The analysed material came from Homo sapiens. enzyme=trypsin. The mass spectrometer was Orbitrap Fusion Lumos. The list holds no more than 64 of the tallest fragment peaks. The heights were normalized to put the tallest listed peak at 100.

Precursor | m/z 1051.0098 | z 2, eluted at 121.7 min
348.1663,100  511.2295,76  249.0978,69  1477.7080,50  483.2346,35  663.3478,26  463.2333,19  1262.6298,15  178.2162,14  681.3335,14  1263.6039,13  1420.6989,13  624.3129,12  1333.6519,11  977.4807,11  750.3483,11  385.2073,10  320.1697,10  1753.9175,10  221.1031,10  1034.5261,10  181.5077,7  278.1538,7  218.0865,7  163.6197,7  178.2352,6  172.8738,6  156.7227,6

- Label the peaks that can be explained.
  278.1538 y2; 463.2333 y4; 663.3478 y6; 977.4807 y8; 1333.6519 y12; 1420.6989 y13; 1477.7080 y14; 249.0978 b2; 348.1663 b3; 511.2295 b4; 624.3129 b5; 681.3335 b6; 750.3483 b7-H2O; 221.1031 a2; 320.1697 a3; 483.2346 a4

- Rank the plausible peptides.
  [-17.0265]-QHVYIGSAGLDWQSLGQMK
Reliability: firm

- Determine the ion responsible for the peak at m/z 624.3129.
  m/z 624.3129 corresponds to b5, i.e. the first 5 residues (QHVYI), charge 1+.